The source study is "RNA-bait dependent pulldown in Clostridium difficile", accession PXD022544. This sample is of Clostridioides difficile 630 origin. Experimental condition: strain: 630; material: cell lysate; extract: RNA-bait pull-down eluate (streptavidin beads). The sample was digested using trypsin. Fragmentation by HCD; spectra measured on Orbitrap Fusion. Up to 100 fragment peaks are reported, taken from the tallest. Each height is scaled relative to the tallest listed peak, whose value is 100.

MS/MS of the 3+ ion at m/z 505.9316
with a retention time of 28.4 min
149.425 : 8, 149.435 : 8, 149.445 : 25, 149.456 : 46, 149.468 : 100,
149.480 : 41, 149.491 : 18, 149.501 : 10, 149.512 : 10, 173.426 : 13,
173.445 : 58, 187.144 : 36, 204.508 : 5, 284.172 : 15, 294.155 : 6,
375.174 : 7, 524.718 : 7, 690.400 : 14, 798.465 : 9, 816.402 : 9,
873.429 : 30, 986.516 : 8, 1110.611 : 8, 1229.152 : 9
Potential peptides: {"ESVITIGNFDGVHK": "90%"}
Calculated monoisotopic mass: 1514.7729 Da
Share of listed intensity explained: 12%
Bonds covered: 4 of 13
Protein: Riboflavin biosynthesis protein (ribC, Q18BI2)
Measured neutral mass: 1514.773 Da
Residues the ladder does not order: E1-T5, N8-V12, H13-K14
Fragment assignments:
284.172,y2
816.402,y7
873.429,y8
986.516,y9